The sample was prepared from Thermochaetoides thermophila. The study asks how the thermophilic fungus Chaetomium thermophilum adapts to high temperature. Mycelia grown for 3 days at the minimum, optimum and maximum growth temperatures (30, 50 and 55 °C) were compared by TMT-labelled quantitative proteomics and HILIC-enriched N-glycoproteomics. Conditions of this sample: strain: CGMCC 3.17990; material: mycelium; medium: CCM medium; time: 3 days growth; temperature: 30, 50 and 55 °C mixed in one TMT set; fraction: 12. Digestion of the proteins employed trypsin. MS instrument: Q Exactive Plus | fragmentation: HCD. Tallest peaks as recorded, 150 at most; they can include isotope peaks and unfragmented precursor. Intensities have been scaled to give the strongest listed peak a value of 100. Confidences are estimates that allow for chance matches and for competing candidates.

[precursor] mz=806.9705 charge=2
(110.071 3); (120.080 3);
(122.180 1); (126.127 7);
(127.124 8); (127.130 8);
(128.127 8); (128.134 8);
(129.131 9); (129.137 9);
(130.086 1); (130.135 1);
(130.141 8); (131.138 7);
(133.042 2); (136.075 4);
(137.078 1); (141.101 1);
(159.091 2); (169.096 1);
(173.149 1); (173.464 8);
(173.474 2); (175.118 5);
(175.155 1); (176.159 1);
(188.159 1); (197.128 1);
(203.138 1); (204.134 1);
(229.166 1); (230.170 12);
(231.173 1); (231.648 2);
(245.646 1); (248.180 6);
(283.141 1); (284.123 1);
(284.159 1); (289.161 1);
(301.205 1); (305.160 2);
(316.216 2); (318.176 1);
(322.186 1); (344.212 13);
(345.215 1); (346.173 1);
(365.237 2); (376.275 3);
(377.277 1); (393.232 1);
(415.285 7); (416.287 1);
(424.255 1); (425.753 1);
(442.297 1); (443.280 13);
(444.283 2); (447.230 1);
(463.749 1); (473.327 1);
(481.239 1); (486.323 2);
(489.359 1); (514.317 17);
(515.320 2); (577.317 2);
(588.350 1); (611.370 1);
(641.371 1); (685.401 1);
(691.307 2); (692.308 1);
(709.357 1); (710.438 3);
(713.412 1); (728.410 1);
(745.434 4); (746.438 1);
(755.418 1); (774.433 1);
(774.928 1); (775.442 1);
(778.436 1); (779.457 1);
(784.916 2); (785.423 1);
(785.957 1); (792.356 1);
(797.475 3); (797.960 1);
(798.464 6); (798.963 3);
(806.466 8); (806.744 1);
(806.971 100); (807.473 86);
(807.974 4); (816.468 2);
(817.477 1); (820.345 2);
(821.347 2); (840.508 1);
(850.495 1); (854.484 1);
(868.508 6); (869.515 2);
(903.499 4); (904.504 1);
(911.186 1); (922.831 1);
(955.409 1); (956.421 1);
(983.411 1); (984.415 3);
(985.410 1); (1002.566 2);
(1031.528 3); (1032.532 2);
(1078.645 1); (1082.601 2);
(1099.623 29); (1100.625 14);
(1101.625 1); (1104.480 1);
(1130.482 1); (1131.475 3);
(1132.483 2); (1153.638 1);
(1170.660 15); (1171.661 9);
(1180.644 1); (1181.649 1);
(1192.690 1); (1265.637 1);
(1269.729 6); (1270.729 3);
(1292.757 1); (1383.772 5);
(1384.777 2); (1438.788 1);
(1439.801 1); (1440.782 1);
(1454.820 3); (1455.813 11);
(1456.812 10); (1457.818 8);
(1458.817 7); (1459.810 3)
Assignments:
y1 +R 175.118
y2 +F 322.186
y7 745.434
y8 +A 816.468
y9 +S 903.499
y10 +V 1002.566
y11 +P 1099.623
y12 +A 1170.660
y13 +V 1269.729
b1 +[TMT6plex]-N 344.212
b2 +V 443.280
b3 +A 514.317
b4 +P 611.370
b5 +V 710.438
b6 +S 797.475
b7 +A 868.508
b9 +PI 1078.645
b11 +GG 1192.690
y2-NH3 305.160
y7-NH3 728.410
y11-NH3 1082.601
y12-NH3 1153.638
y12-NH3^2 577.317
b6-H2O 779.457
b7-H2O 850.495
a1 316.216
a2 415.285
a3 486.323
a7 840.508
p-H2O^2 797.960
p-NH3^2 798.464
p^2 806.971
internal AP-CO 141.101
internal AP 169.096
internal PV 197.128
internal PVS 284.159
internal PIGGV 424.255
imm(F) 120.080
intact tag 230.170
reporter 126.127
reporter 127.124
reporter 127.130
reporter 128.127
reporter 128.134
reporter 129.131
reporter 129.137
reporter 130.135
reporter 130.141
reporter 131.138
intact tag 13C 231.173
b1 13C 345.215
a2 13C 416.287
b2 13C 444.283
b3 13C 515.320
y7 13C 746.438
p-NH3^2 13C 798.963
p^2 13C 807.473
p^2 13C2 807.974
y8 13C 817.477
b7 13C 869.515
y9 13C 904.504
y11 13C 1100.625
y11 13C2 1101.625
y12 13C 1171.661
y13 13C 1270.729
Candidate: [TMT6plex]-NVAPVSAPIGGVFR
How sure: 99%
Mods: a TMT 6/10/11-plex tag on the N-terminus | Formula: C71[13C]4H122N19[15N]O19 | Calculated mass: 1611.9300 Da | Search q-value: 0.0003 | Species: Chaetomium thermophilum | Measured neutral mass: 1611.926 Da